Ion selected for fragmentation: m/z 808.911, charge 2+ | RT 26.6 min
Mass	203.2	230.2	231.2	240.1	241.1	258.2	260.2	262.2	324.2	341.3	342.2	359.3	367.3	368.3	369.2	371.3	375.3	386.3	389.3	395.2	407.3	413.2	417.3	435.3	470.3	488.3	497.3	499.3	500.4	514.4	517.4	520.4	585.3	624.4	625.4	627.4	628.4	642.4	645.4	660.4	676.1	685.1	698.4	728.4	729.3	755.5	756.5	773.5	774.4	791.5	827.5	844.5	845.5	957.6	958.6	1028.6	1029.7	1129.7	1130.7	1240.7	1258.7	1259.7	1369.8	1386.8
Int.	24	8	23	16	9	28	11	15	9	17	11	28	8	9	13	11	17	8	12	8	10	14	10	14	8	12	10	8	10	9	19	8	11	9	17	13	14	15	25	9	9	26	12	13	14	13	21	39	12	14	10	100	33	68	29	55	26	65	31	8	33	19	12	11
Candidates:
1) TEQETALAQQQEIK (firm)
Modified residues: none; Formula: C67H113N19O27; Bond coverage: 11 of 13; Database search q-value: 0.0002; Precursor neutral mass: 1615.807 Da; Residues the ladder does not order: T1-E2, I13-K14
Fragment matches:
- a2, 203.2
- b2, 231.2
- y2, 260.2
- b3-H2O, 341.3
- b3, 359.3
- y3-H2O, 371.3
- y3, 389.3
- b4-H2O or y8-H2O(2+), 470.3
- b4, 488.3
- y4-H2O, 499.3
- y4-NH3, 500.4
- y4, 517.4
- y5-H2O, 627.4
- y5-NH3, 628.4
- b6-H2O, 642.4
- y5, 645.4
- b6, 660.4
- y6-H2O or b7-H2O, 755.5
- b7-NH3 or y6-NH3, 756.5
- y6, 773.5
- y6 iso1, 774.4
- b8-NH3 or y7-NH3, 827.5
- y7, 844.5
- y7 iso1, 845.5
- y8, 957.6
- y8 iso1, 958.6
- y9, 1028.6
- y9 iso1, 1029.7
- y10, 1129.7
- y10 iso1, 1130.7
- y11-H2O, 1240.7
- y11, 1258.7
- y11 iso1, 1259.7
- y12-NH3, 1369.8
- y12, 1386.8

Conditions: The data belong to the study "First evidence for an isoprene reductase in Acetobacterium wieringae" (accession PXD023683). Recorded for this sample: organism: enrichment culture (Acetobacterium wieringae and Comamonas sp.); material: cells; medium: H2/bicarbonate minimal medium; treatment: no isoprene; time: 10 days. Proteolysis was carried out with trypsin. These are HCD spectra acquired on Orbitrap Fusion Lumos. Fragment m/z values are accurate only to about 0.5.